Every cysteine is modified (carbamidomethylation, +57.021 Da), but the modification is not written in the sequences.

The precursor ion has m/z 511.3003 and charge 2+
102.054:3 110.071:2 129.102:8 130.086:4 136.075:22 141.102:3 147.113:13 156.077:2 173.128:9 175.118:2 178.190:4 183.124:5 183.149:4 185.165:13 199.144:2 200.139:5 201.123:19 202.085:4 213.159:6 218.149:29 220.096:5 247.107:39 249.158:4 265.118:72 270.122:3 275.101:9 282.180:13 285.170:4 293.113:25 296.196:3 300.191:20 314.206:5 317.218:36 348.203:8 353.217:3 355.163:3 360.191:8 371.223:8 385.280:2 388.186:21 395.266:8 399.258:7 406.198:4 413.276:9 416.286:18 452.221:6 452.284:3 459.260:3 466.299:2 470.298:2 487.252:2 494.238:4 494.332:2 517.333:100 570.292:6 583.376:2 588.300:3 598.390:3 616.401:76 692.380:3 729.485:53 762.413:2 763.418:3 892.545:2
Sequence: EYLVTVVAK
Reliability: near certain
Alternatives: none in contention
Formula: C48H80N10O14
Theoretical neutral mass: 1020.5855 Da
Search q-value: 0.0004
Fragment matches:
102.054 3 a1
110.071 2 ?
129.102 8 y1-H2O
130.086 4 y1-NH3
136.075 22 imm. Y
141.102 3 ?
147.113 13 y1
156.077 2 ?
173.128 9 ?
175.118 2 ?
178.190 4 ?
183.124 5 ?
183.149 4 ?
185.165 13 int. LV-CO
199.144 2 int. VV
200.139 5 y2-H2O
201.123 19 y2-NH3
202.085 4 ?
213.159 6 int. LV
218.149 29 y2
220.096 5 ?
247.107 39 ?
249.158 4 ?
265.118 72 a2
270.122 3 ?
275.101 9 b2-H2O
282.180 13 ?
285.170 4 ?
293.113 25 b2
296.196 3 int. LVT-H2O
300.191 20 y3-NH3
314.206 5 int. LVT
317.218 36 y3
348.203 8 ?
353.217 3 ?
355.163 3 ?
360.191 8 ?
371.223 8 ?
385.280 2 ?
388.186 21 b3-H2O
395.266 8 ?
399.258 7 y4-NH3
406.198 4 b3
413.276 9 int. LVTV
416.286 18 y4
452.221 6 ?
452.284 3 ?
459.260 3 ?
466.299 2 ?
470.298 2 ?
487.252 2 b4-H2O
494.238 4 ?
494.332 2 ?
517.333 100 y5
570.292 6 ?
583.376 2 ?
588.300 3 b5-H2O
598.390 3 y6-H2O
616.401 76 y6
692.380 3 ?
729.485 53 y7
762.413 2 ?
763.418 3 ?
892.545 2 y8

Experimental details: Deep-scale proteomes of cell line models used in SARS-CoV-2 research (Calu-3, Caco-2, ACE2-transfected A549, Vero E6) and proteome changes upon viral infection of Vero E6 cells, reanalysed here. The digestion used trypsin. The mass spectrometer used for acquisition was Orbitrap Fusion Lumos.